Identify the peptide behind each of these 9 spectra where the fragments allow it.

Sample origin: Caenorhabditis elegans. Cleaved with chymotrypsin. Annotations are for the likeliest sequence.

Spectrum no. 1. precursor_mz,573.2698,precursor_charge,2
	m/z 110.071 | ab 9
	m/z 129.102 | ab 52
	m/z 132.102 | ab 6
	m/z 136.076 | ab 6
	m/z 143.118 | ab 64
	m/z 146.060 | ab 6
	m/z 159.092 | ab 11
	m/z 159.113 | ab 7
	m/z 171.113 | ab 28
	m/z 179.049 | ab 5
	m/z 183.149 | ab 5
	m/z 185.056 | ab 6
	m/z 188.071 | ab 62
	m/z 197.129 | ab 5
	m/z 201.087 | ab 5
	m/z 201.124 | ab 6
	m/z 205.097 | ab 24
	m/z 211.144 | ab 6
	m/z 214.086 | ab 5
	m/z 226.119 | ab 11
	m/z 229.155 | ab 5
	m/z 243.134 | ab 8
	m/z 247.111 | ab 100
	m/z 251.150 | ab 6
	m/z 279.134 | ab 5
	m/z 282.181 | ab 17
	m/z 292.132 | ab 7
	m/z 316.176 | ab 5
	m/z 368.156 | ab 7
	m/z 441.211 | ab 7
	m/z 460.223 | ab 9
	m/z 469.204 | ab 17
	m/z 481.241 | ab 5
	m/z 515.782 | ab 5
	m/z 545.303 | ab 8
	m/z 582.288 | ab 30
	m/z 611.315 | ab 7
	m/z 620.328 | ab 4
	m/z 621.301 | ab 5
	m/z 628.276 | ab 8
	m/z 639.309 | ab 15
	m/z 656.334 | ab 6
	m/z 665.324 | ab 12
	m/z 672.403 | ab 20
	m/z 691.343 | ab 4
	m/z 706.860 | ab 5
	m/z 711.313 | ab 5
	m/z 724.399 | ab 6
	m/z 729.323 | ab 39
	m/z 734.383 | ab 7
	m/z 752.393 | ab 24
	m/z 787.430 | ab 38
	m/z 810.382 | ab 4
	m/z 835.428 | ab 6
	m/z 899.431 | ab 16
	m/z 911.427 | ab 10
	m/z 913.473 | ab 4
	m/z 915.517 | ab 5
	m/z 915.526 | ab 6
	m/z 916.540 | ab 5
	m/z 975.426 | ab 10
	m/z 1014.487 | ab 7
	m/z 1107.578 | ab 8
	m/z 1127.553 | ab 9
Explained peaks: immonium H (110.071); a2+ (143.118); b2+ (171.113); y2+ (247.111); int(TEH) (368.156); b8-H2O++ (441.211); int(TTEH) (469.204); int(TEHL) (481.241); a6+ (611.315); b6-H2O+ (621.301); b6+ (639.309); a7+ (724.399); b7-H2O+ (734.383); b7+ (752.393); y7-CH4SO+ (810.382); b8-CH4SO+ (835.428); b8+ (899.431); y8-CH4SO+ (911.427); y8+ (975.426)
Rank 1: AVTTEHLM[Oxidation]PM
Conf.: 0.75
Runners-up: other, probability 0.25

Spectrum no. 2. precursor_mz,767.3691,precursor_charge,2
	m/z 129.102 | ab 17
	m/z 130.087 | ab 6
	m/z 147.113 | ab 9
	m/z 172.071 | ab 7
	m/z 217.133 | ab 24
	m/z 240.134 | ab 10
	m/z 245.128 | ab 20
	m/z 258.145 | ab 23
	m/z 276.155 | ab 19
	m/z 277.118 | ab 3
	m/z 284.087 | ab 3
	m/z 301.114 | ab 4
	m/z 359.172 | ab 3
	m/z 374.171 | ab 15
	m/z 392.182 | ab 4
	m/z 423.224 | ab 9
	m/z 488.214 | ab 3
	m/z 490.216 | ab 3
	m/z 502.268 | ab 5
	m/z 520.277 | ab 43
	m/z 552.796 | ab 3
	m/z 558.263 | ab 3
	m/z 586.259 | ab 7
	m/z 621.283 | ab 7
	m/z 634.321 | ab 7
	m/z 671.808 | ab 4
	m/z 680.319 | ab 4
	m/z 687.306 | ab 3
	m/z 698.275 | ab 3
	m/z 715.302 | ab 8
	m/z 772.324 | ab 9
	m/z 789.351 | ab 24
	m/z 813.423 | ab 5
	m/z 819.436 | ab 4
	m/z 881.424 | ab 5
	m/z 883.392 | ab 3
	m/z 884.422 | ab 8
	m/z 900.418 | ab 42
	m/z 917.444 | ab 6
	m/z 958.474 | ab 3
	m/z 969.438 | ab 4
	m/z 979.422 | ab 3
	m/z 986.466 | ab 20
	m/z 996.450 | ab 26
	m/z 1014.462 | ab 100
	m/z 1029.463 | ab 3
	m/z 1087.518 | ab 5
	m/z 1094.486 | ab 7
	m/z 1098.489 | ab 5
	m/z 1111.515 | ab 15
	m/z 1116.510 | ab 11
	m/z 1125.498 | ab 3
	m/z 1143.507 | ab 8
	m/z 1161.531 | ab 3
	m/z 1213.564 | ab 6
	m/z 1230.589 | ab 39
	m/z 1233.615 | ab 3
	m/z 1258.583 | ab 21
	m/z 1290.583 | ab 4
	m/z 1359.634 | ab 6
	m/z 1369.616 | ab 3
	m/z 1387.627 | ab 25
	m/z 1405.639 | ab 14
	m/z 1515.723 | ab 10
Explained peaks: y1-H2O+ (129.102); y1-NH3+ (130.087); y1+ (147.113); b2+ (172.071); int(PF-CO) (217.133); int(PF) (245.128); y2-H2O+ (258.145); y2+ (276.155); int(FE) (277.118); b3-NH3+ (284.087); b3+ (301.114); int(NPF) (359.172); int(PFE) (374.171); y3+ (423.224); int(NPFE) (488.214); y4-H2O+ (502.268); y4+ (520.277); y9++ (552.796); a5+ (558.263); b5+ (586.259); b11-NH3++ (621.283); y5+ (634.321); a6+ (687.306); b6-NH3+ (698.275); b6+ (715.302); b7+ (772.324); y7+ (819.436); b8-NH3+ (883.392); b8+ (900.418); a9+ (986.466); b9-H2O+ (996.450); b9+ (1014.462); b10-NH3+ (1094.486); b10+ (1111.515); a11+ (1230.589); y10+ (1233.615); b11+ (1258.583); a12+ (1359.634); b12-H2O+ (1369.616); b12+ (1387.627)
Rank 1: GNEEREGKNPFEK
Conf.: 0.99
Runners-up: none in contention
Matched intensity: 79%
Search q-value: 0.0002
Specificity: one end was not made by the enzyme
Order not shown by the fragments: G1-N2

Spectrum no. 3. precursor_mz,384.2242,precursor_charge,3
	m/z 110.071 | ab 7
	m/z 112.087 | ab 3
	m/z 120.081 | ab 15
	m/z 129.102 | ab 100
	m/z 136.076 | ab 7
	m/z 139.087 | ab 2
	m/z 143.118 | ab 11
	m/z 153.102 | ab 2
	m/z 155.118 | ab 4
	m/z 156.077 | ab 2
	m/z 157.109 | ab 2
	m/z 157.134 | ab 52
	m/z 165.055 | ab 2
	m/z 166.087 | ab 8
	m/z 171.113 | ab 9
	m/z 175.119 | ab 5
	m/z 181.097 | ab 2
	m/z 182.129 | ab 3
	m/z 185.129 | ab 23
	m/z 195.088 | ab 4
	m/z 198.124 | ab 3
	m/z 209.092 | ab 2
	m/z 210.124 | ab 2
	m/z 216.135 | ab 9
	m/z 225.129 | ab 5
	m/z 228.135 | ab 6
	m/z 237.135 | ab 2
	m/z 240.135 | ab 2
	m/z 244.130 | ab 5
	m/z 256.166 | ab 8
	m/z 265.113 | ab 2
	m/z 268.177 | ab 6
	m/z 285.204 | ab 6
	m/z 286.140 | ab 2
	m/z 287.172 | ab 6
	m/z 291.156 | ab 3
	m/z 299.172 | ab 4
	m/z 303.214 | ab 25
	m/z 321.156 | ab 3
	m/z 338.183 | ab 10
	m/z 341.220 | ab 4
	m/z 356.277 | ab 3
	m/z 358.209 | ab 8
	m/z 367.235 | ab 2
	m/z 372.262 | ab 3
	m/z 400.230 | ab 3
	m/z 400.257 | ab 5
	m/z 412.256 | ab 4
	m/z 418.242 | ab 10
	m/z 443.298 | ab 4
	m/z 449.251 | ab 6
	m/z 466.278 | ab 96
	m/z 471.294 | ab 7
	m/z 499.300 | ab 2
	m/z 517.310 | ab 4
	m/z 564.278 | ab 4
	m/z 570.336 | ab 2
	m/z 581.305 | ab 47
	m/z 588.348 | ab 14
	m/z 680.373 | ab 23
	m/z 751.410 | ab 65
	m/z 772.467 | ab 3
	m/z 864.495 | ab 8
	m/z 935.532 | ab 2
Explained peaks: immonium R-NH3 (112.087); immonium Y (136.076); int(AV-CO) (143.118); int(AI-CO) (157.134); int(AV) (171.113); int(AI) (185.129); b2-H2O+ (198.124); b2+ (216.135); y3-NH3++ (225.129); int(DK) (244.130); int(AIA) (256.166); int(KR) (285.204); int(AVD) (286.140); b3+ (287.172); y4++ (291.156); y2-NH3+ (321.156); y2+ (338.183); a4+ (372.262); int(DKR) (400.230); b4+ (400.257); a5+ (443.298); y3-NH3+ (449.251); y3+ (466.278); b5+ (471.294); int(VDKR) (499.300); y4-NH3+ (564.278); y4+ (581.305); y5+ (680.373); y6+ (751.410); y7+ (864.495); y8+ (935.532)
Rank 1: SKAIAVDKRY
Conf.: 0.98
Runners-up: none in contention
Matched intensity: 63%
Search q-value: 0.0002
Specificity: one end was not made by the enzyme
Order not shown by the fragments: S1-K2, R9-Y10

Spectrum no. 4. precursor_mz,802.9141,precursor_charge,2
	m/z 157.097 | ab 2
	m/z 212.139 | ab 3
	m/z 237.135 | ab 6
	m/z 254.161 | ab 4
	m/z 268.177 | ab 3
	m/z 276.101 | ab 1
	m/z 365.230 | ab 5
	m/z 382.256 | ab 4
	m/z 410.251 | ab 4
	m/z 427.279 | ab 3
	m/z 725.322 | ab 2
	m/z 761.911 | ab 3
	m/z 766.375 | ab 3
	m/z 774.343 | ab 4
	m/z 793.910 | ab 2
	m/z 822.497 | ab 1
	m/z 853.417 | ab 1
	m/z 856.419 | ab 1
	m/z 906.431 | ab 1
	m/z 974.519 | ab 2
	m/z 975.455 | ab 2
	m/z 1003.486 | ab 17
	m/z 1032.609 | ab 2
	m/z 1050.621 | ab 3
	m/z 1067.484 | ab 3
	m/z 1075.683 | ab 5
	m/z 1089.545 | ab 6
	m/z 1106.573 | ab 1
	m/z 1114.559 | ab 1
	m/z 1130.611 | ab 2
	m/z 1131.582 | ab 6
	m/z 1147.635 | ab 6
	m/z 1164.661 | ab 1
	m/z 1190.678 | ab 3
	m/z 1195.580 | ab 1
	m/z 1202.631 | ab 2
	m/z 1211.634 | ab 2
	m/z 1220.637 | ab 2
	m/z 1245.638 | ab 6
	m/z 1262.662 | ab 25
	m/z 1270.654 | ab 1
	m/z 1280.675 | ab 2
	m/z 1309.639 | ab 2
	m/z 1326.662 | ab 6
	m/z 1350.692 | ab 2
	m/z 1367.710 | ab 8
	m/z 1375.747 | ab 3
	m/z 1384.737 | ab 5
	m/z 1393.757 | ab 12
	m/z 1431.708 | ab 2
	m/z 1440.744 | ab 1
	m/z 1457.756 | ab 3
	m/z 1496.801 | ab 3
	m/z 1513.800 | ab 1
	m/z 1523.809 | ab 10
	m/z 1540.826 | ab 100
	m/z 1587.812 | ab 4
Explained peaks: b2+ (157.097); a4+ (382.256); b4+ (410.251); y6+ (766.375); p-H2O++ (793.910); y8-CH4SO+ (906.431); y9-CH4SO+ (1003.486); b10-CH4SO+ (1032.609); y9+ (1067.484); y10-CH4SO+ (1131.582); b11-CH4SO+ (1147.635); y10+ (1195.580); b11+ (1211.634); b12-CH4SO+ (1262.662); b12-NH3+ (1309.639); b12+ (1326.662); b13-CH4SO+ (1375.747); y12-CH4SO+ (1384.737); y12-NH3+ (1431.708)
Rank 1: GVPRKPGM[Oxidation]TRDDLF
Conf.: 0.90
Runners-up: none in contention
Matched intensity: 30%
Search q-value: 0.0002
Specificity: one end was not made by the enzyme
Order not shown by the fragments: G1-V2, P3-R4, P6-M8, T9-D11, L13-F14

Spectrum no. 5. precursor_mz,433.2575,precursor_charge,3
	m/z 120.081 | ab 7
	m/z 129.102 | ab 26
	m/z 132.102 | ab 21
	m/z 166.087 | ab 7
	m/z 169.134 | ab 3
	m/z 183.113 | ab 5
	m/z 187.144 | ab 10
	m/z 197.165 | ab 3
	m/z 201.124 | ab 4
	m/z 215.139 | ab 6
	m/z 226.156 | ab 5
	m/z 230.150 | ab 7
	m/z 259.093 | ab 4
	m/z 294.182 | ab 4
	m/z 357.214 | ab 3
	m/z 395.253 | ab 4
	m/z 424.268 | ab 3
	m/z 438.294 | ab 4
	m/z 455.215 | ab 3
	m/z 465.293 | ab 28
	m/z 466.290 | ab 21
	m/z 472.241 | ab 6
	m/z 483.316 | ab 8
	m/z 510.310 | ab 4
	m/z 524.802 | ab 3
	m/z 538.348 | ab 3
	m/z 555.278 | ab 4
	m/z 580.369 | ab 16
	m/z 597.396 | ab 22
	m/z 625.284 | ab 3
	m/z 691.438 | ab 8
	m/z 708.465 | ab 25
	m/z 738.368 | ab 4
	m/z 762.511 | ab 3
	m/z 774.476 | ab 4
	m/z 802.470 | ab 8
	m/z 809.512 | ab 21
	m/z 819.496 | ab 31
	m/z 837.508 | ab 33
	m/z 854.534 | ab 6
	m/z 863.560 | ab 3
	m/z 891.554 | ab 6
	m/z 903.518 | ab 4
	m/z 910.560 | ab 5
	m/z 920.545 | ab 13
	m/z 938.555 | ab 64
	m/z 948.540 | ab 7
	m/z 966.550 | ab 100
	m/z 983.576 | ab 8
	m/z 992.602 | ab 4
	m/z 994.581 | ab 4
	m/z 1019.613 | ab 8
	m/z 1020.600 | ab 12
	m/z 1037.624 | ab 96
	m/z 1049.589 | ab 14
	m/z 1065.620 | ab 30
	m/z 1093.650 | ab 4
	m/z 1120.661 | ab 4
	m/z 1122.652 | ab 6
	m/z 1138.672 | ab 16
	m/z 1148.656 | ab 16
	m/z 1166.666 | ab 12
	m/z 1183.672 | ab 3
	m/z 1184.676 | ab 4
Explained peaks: y1+ (132.102); int(VT-H2O) (183.113); int(VT) (201.124); y2-H2O+ (215.139); int(PK) (226.156); int(EE) (259.093); b3-NH3+ (395.253); int(RVAP) (424.268); b4-NH3+ (466.290); b4+ (483.316); b9-NH3++ (524.802); b5+ (580.369); b6-NH3+ (691.438); b6+ (708.465); a7+ (809.512); b7-H2O+ (819.496); b7+ (837.508); a8+ (938.555); b8-H2O+ (948.540); b8+ (966.550); a9+ (1037.624); b9+ (1065.620); a10+ (1138.672); b10-H2O+ (1148.656); b10+ (1166.666)
Rank 1: RRVAPKEEVTL
Conf.: 0.99
Runners-up: none in contention
Matched intensity: 67%
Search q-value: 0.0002
Specificity: one end was not made by the enzyme
Order not shown by the fragments: R1-A4

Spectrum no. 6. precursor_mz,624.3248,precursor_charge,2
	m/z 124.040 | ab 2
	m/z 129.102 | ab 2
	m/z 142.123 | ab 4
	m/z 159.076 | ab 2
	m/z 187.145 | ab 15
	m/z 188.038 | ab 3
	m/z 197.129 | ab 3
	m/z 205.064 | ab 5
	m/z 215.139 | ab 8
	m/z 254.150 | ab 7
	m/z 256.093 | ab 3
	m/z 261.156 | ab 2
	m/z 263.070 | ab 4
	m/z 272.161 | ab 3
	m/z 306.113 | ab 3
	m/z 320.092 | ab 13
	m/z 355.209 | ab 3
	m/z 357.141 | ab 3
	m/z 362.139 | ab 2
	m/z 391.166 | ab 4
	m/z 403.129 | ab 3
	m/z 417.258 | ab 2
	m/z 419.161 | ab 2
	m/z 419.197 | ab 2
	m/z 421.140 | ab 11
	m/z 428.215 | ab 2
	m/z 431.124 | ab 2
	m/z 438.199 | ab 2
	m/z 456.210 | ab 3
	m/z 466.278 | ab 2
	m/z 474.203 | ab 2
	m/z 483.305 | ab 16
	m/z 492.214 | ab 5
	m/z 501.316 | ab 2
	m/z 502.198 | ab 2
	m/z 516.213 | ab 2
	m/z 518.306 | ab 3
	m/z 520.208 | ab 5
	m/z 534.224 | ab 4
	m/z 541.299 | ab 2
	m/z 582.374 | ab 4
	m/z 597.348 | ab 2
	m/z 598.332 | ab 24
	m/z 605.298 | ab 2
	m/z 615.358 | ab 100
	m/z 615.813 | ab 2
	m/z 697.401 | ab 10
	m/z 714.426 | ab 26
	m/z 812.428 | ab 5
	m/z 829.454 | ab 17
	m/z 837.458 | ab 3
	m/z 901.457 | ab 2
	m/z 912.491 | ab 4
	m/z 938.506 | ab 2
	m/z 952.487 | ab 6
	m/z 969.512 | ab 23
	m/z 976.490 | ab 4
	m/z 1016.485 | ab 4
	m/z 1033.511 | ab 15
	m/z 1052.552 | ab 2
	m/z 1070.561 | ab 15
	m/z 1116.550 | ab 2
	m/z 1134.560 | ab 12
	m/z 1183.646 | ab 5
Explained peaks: int(TG) (159.076); a2+ (187.145); b2-H2O+ (197.129); int(GM[Oxidation]) (205.064); b2+ (215.139); b3-H2O+ (254.150); y2+ (261.156); int(M[Oxidation]D) (263.070); b3+ (272.161); int(TGM[Oxidation]) (306.113); int(GM[Oxidation]D) (320.092); int(PTR) (355.209); int(M[Oxidation]DV) (362.139); y3+ (417.258); int(GM[Oxidation]DV) (419.161); b4+ (419.197); int(TGM[Oxidation]D) (421.140); int(PTRK) (483.305); b5-H2O+ (516.213); y4+ (518.306); b5+ (534.224); y5-H2O+ (597.348); y5-NH3+ (598.332); y5+ (615.358); p-NH3++ (615.813); y6-NH3+ (697.401); y6+ (714.426); y7-NH3+ (812.428); y7+ (829.454); y8-CH4SO+ (912.491); y9-CH4SO+ (969.512); y8+ (976.490); y9-NH3+ (1016.485); y9+ (1033.511); y10-CH4SO+ (1070.561); y10-H2O+ (1116.550); y10+ (1134.560)
Rank 1: ITGM[Oxidation]DVPTRKN
Conf.: 0.99
Runners-up: none in contention
Matched intensity: 83%
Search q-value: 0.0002
Specificity: one end was not made by the enzyme
Order not shown by the fragments: K10-N11

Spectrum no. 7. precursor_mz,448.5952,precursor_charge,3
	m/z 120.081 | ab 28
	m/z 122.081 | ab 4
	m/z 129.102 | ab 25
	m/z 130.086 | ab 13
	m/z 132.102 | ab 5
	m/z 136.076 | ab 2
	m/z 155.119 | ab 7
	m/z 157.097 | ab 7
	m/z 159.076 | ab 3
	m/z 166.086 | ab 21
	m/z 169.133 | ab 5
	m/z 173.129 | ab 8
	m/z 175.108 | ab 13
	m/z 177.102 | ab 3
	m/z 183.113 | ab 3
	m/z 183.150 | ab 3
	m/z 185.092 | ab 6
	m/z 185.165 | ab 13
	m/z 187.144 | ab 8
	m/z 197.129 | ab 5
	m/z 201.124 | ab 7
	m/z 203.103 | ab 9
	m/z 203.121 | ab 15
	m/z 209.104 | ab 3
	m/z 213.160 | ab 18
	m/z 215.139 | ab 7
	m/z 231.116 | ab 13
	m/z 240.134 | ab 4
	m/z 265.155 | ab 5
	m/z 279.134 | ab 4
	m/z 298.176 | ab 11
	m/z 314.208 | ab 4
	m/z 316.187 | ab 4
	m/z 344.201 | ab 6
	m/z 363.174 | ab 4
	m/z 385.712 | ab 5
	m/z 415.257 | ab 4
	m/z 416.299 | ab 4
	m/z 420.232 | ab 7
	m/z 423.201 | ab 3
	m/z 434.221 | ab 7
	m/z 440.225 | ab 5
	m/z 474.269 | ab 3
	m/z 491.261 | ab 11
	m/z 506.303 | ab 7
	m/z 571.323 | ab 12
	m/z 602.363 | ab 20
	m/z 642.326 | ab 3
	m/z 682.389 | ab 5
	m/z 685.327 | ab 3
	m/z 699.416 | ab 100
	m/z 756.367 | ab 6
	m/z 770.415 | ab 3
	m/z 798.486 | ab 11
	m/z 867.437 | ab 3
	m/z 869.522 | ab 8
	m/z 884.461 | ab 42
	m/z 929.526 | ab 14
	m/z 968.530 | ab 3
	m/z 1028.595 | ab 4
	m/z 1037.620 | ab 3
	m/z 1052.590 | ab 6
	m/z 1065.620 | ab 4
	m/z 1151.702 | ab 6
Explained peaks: y1-H2O+ (129.102); y1-NH3+ (130.086); a2+ (175.108); b2-H2O+ (185.092); b2+ (203.103); b3-H2O+ (298.176); int(TIV) (314.208); b3+ (316.187); int(IVM) (344.201); b4+ (415.257); y3+ (416.299); int(PGER) (440.225); y5+ (602.363); y6-NH3+ (682.389); y6+ (699.416); y7+ (798.486); y8+ (929.526); y9+ (1028.595)
Rank 1: TTIVMVPGERIK
Conf.: 0.99
Runners-up: none in contention
Matched intensity: 43%
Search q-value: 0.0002
Specificity: one end was not made by the enzyme
Order not shown by the fragments: G8-E9, R10-K12

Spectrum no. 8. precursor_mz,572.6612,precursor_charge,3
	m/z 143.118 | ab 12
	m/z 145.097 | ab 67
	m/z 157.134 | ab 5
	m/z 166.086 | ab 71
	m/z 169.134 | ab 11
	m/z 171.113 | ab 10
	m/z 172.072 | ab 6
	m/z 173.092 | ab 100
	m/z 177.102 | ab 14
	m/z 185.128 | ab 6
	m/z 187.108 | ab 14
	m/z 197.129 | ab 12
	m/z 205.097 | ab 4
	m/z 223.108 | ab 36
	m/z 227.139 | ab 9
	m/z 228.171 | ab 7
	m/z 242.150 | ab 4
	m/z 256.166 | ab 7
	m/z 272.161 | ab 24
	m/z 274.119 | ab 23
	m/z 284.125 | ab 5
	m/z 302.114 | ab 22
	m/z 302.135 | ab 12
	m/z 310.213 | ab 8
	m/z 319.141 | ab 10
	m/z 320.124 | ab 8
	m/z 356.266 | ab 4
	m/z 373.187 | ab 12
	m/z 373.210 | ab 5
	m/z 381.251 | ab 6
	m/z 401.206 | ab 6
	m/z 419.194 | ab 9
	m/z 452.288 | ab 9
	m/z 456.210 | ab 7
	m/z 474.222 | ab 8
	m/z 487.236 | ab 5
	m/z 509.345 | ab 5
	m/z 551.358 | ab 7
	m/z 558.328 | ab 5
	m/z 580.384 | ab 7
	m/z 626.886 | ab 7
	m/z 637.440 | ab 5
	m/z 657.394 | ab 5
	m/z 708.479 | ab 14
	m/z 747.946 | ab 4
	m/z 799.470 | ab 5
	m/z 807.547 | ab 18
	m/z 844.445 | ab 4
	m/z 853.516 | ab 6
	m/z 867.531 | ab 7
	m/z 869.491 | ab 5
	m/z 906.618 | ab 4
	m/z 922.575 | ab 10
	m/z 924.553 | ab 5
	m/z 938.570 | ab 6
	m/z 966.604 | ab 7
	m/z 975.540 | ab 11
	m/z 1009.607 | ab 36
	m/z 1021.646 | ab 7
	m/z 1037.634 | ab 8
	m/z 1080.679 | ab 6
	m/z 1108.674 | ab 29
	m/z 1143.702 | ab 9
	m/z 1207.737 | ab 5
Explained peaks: int(AV-CO) (143.118); a2+ (145.097); int(IA-CO) (157.134); y1+ (166.086); int(PV-CO) (169.134); int(AV) (171.113); int(NG) (172.072); b2+ (173.092); int(IA) (185.128); int(VS) (187.108); int(PV) (197.129); y2-H2O+ (205.097); y2+ (223.108); int(VK) (228.171); int(AAV) (242.150); int(IAA) (256.166); b3+ (272.161); int(VSD-H2O) (284.125); int(VSD) (302.135); int(PVI) (310.213); y3-H2O+ (319.141); y3-NH3+ (320.124); int(VKK) (356.266); int(PVIA) (381.251); int(VSDV) (401.206); y4-NH3+ (419.194); int(PVIAA) (452.288); b5-H2O+ (456.210); b5+ (474.222); int(PVIAAV) (551.358)
Rank 1: TAVSDVKKPVIAAVNGF
Conf.: 0.90
Runners-up: none in contention
Matched intensity: 60%
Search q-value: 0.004
Order not shown by the fragments: T1-A2, S4-D5, V6-N15

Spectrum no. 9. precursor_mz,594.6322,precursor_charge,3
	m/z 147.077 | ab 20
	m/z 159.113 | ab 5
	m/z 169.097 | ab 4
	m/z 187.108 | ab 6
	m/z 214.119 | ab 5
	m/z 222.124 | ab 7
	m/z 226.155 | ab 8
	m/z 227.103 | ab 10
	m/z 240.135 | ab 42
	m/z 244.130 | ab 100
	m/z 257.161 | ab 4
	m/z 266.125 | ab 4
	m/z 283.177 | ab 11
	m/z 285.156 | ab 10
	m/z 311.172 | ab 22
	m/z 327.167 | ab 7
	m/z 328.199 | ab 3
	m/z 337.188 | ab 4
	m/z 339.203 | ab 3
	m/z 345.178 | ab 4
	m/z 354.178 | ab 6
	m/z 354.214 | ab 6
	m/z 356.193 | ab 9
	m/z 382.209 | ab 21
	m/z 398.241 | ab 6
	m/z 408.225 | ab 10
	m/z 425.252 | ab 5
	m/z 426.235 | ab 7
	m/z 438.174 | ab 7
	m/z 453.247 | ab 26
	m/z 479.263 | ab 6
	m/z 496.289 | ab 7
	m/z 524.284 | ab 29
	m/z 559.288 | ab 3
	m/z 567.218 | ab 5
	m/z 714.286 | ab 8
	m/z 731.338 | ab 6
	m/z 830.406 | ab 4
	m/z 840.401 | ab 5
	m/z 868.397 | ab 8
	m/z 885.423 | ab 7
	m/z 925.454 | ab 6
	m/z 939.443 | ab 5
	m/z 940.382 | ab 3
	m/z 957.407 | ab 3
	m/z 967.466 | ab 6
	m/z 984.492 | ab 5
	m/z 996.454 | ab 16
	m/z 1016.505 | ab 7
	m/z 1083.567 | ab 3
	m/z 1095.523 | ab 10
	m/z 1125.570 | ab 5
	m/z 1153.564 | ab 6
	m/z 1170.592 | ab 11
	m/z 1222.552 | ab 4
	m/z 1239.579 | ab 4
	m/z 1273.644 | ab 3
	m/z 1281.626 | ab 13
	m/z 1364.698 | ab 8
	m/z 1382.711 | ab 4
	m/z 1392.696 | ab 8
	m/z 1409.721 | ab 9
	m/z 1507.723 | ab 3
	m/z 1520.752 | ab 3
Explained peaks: y1+ (147.077); y2-NH3+ (227.103); b2-H2O+ (240.135); y2+ (244.130); int(GPK) (283.177); b3-H2O+ (327.167); b3+ (345.178); y3-H2O+ (354.178); b4-H2O+ (426.235); int(GDHQ) (438.174); int(PKFEG) (559.288); y8-NH3+ (940.382); y8+ (957.407); y11-NH3+ (1222.552); y11+ (1239.579); b12+ (1273.644); b13-H2O+ (1392.696); y14-NH3+ (1507.723); b14-H2O+ (1520.752)
Rank 1: EKSVVGPKFEGDHQPQ
Conf.: 0.90
Runners-up: none in contention
Matched intensity: 41%
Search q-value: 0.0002
Specificity: one end was not made by the enzyme
Order not shown by the fragments: E1-S3, G6-K8, F9-D12, H13-Q14